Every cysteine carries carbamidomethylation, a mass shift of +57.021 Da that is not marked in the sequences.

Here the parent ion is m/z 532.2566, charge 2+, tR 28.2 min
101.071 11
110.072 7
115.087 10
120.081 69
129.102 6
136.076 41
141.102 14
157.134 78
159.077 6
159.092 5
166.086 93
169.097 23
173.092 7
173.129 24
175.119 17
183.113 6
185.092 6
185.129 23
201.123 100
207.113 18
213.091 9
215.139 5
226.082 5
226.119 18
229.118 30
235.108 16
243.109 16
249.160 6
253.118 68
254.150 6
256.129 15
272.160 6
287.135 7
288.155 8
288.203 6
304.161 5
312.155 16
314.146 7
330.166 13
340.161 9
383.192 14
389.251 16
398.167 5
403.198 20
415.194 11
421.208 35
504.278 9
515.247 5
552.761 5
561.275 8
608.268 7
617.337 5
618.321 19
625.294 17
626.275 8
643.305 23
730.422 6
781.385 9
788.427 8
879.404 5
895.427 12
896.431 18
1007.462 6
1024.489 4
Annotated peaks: 166.09 y_1 +F, 253.12 y_2 +S, 421.21 y_4 +PA, 229.12 b_2 +DL, 330.17 b_3 +T, 515.25 b_5 +AN, 643.31 b_6 +Q, 235.11 y_2-H2O, 403.20 y_4-H2O, 312.16 b_3-H2O, 383.19 b_4-H2O, 625.29 b_6-H2O, 626.28 b_6-NH3, 201.12 a_2, 141.10 internal-PA-CO, 159.08 internal-AS, 169.10 internal-PA, 173.09 internal-TA, 215.14 internal-LT, 226.12 internal-QP, 243.11 internal-NQ, 256.13 internal-PAS, 287.14 internal-TAN, 314.15 internal-ANQ, 340.16 internal-NQP, 415.19 internal-TANQ, 101.07 immonium Q, 120.08 immonium F
Suggested sequence: DLTANQPASF, 0.50 / DITANQPASF, 0.50
Mass alone cannot separate the I and L versions.
Neutral mass: 1062.499 Da

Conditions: The sample was obtained from Legionella pneumophila. For digestion, trypsin was used. The peptide ions were fragmented by HCD; the mass spectrometer was Q Exactive.